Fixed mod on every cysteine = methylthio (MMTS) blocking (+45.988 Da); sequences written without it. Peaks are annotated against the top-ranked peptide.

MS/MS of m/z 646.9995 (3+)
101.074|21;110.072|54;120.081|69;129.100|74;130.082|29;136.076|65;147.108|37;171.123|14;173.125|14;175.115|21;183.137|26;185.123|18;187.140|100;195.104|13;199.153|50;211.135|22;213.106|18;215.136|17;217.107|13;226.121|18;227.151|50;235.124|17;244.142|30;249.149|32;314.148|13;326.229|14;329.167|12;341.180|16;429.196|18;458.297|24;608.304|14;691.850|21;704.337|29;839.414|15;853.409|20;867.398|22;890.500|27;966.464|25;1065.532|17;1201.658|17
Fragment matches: 110.072 immonium H; 136.076 immonium Y; 215.136 b2; 691.850 y12^2; 890.500 y8
Top hit: TINLDPEHEPEIYGAIK (0.60); else another sequence or form (0.40)
Neutral mass: 1937.977 Da

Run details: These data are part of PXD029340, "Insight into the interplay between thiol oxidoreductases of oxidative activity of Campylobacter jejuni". The sample is from Campylobacter jejuni subsp. jejuni 81116. Sample details: strain: 81116; genome: CP000814; material: cells; extract: periplasmic proteins (osmotic shock, TCA precipitation); medium: BHI with 5% fetal bovine serum; time: 16-18 h; setting: microaerobic, 37 °C. Digestion of the proteins employed trypsin. Instrument: Q Exactive.